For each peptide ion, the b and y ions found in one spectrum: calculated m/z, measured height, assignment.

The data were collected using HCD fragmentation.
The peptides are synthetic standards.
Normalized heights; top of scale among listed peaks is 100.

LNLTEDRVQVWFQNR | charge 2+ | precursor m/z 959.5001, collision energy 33
175.119 [10.00] y1
228.134 [20.00] b2
564.289 [10.00] y4
616.836 [100.00] y9^2
674.349 [30.00] y10^2
750.368 [20.00] y5
977.495 [20.00] y7
1076.564 [10.00] y8
1168.632 [20.00] b10

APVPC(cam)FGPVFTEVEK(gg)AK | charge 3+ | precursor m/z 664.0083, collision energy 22
147.113 [10.00] y1
169.097 [15.00] b2
218.150 [13.00] y2
268.166 [30.00] b3
344.703 [10.00] y5^2
409.224 [4.00] y6^2
459.748 [37.99] y7^2
460.288 [21.00] y3
525.249 [4.00] b5
533.282 [39.99] y8^2
589.330 [70.02] y4
659.854 [5.00] y11^2
672.317 [8.00] b6
688.399 [75.00] y5
729.339 [35.01] b7
817.441 [60.99] y6
861.930 [100.00] y14^2
886.937 [6.00] b15^2
911.464 [12.00] y15^2
918.489 [62.01] y7
922.456 [7.00] b16^2
925.460 [97.02] b9
1065.557 [34.01] y8
1072.528 [37.99] b10
1164.626 [4.00] y9
1173.576 [10.00] b11
1302.619 [15.00] b12

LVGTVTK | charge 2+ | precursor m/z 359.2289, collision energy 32
147.113 [25.00] y1
213.160 [13.00] b2
248.160 [99.02] y2
347.229 [18.99] y3
448.277 [8.00] y4
505.298 [100.00] y5
604.366 [40.99] y6

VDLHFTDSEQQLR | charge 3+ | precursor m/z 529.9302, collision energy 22
175.119 [15.00] y1
208.634 [2.00] y3^2
215.103 [11.00] b2
272.664 [18.01] y4^2
288.203 [24.00] y2
337.185 [6.00] y5^2
380.701 [14.00] y6^2
414.698 [22.00] b7^2
416.262 [60.99] y3
458.214 [17.00] b8^2
465.246 [5.00] b4
522.735 [36.01] b9^2
544.320 [100.00] y4
562.273 [2.00] y9^2
586.765 [21.00] b10^2
612.314 [6.00] b5
630.802 [6.00] y10^2
650.794 [12.00] b11^2
673.363 [17.00] y5
687.344 [22.00] y11^2
707.336 [2.00] b12^2
713.362 [8.00] b6
744.857 [54.98] y12^2
760.395 [10.00] y6
828.389 [28.00] b7
875.422 [6.00] y7
915.421 [27.00] b8
1044.463 [16.00] b9
1172.522 [2.00] b10

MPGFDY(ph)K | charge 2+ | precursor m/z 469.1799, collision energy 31
147.113 [13.00] y1
229.101 [3.00] b2
286.122 [2.00] b3
390.142 [52.00] y2
403.660 [100.00] y6^2
505.169 [18.01] y3
548.217 [2.00] b5
652.238 [17.00] y4
709.259 [66.99] y5
806.312 [54.98] y6

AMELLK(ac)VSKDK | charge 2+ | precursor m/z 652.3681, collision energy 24
147.113 [64.01] y1
203.085 [50.98] b2
262.140 [35.01] y2
332.127 [64.01] b3
390.235 [16.00] y3
414.238 [5.00] b7^2
445.212 [40.99] b4
477.267 [41.99] y4
486.808 [27.00] y8^2
551.329 [100.00] y9^2
558.296 [18.99] b5
576.335 [52.00] y5
616.850 [38.99] y10^2
728.401 [35.01] b6
746.441 [81.98] y6
827.470 [32.01] b7
859.525 [85.01] y7
914.502 [8.00] b8
972.609 [60.99] y8
1101.651 [60.01] y9
1157.623 [56.98] b10

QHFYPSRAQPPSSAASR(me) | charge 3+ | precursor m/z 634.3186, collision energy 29
189.135 [2.00] y1
266.125 [5.00] b2
393.709 [17.00] y8^2
413.193 [4.00] b3
592.305 [2.00] y6
614.823 [2.00] y12^2
663.350 [75.98] y13^2
689.358 [7.00] y7
744.881 [50.00] y14^2
786.410 [14.00] y8
818.416 [100.00] y15^2
985.506 [3.00] y10
1115.538 [2.00] b9

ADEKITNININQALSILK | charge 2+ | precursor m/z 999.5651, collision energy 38
147.113 [50.88] y1
187.071 [49.12] b2
260.197 [56.15] y2
316.114 [36.84] b3
373.281 [17.54] y3
444.209 [31.57] b4
460.313 [68.41] y4
557.293 [100.00] b5
573.397 [24.56] y5
644.434 [33.33] y6
658.341 [24.56] b6
677.852 [19.30] b12^2
713.370 [7.02] b13^2
885.468 [21.06] b8
886.536 [35.08] y8
1113.663 [52.64] y10
1226.747 [7.02] y11
1340.790 [15.78] y12
1441.837 [24.56] y13
1554.921 [7.02] y14

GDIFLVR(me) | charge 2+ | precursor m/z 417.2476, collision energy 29
173.056 [5.00] b2
189.135 [18.99] y1
274.681 [2.00] y4^2
286.140 [9.00] b3
288.203 [14.00] y2
401.287 [49.00] y3
433.208 [2.00] b4
548.355 [100.00] y4
661.440 [13.00] y5